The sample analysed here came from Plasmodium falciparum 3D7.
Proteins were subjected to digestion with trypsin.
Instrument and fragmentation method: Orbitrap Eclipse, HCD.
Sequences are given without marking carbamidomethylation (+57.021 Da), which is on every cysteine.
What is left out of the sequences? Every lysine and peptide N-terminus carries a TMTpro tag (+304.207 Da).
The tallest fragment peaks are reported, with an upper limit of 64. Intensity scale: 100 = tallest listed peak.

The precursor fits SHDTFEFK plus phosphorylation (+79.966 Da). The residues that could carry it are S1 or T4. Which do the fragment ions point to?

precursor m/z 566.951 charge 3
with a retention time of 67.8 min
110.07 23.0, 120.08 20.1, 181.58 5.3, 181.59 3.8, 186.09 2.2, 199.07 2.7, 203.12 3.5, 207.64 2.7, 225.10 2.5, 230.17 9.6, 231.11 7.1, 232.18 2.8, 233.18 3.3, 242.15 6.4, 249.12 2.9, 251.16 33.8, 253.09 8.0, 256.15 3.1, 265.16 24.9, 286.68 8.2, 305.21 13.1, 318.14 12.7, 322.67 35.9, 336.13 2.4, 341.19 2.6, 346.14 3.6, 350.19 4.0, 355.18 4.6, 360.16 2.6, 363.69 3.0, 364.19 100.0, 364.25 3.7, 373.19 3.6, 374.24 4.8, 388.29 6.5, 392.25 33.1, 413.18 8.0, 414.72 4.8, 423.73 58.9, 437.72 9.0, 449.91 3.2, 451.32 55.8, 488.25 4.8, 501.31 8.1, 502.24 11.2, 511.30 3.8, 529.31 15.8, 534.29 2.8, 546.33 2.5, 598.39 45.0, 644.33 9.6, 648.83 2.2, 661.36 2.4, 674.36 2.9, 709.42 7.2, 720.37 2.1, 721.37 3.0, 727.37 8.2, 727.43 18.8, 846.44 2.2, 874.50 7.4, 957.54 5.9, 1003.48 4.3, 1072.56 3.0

Judged by b(2)^2 at 265.16, b(3)^2 at 322.67 and b(1) at 392.25, the fit is to T4 and not to S1. The modified site is T4, giving SHDT[Phospho]FEFK.

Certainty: very strong
Marked peaks: 110.07 [immonium H], 120.08 [immonium F], 225.10 [HD-CO internal], 253.09 [HD internal], 256.15 [b(2)-H2O^2], 265.16 [b(2)^2], 305.21 [whole tag], 322.67 [b(3)^2], 364.19 [b(4)-H3PO4^2], 364.25 [a(1)], 392.25 [b(1)], 413.18 [b(4)^2], 437.72 [b(5)-H3PO4^2], 451.32 [y(1)], 501.31 [a(2)], 502.24 [b(6)-H3PO4^2], 511.30 [b(2)-H2O], 529.31 [b(2)], 534.29 [p-H3PO4^3], 598.39 [y(2)], 644.33 [b(3)], 709.42 [y(3)-H2O], 727.37 [b(4)-H3PO4], 727.43 [y(3)], 874.50 [y(4)], 957.54 [y(5)-H3PO4], 1003.48 [b(6)-H3PO4], 1072.56 [y(6)-H3PO4]